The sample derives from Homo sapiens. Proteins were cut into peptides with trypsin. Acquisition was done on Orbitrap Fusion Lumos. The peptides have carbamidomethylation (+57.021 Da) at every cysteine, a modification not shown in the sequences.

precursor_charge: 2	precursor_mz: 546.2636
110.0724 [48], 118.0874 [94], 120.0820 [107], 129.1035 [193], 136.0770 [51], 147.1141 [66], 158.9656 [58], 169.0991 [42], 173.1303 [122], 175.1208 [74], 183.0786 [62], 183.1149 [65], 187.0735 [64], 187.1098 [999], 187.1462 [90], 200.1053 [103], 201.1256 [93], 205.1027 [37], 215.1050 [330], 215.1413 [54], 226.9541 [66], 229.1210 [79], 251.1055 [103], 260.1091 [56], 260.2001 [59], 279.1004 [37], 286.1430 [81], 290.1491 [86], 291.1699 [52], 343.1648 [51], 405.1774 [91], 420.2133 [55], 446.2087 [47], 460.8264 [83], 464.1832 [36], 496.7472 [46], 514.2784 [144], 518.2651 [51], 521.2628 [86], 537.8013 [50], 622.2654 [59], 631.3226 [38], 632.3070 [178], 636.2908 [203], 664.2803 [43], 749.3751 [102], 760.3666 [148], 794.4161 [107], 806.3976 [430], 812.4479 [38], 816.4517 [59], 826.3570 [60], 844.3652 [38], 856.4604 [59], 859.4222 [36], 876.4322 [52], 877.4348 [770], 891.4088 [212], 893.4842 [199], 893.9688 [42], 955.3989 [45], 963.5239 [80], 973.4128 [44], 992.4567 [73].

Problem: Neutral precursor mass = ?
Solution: A neutral mass of 1090.513 Da follows from (m/z − 1.00728) × 2.

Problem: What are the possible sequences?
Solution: DVAGLDTEGSK (prob. 99%)

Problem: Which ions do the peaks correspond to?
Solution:
- 129.10: y1-H2O
- 147.11: y1
- 187.07: internal EG
- 187.11: a2
- 201.13: internal LD-CO
- 215.11: b2
- 229.12: internal LD
- 286.14: b3
- 291.17: y3
- 343.16: b4
- 420.21: y4
- 521.26: y5
- 636.29: y6
- 749.38: y7
- 806.40: y8
- 859.42: y9-H2O
- 877.43: y9

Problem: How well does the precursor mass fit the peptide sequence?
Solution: The expected m/z is 546.2644, making the error -1.5 ppm.

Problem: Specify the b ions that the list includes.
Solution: b2, b3 and b4.

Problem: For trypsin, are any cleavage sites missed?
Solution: No missed sites.

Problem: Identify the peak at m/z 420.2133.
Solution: You are looking at y4 at m/z 420.2133, which corresponds to the last 4 residues (EGSK), charge 1+.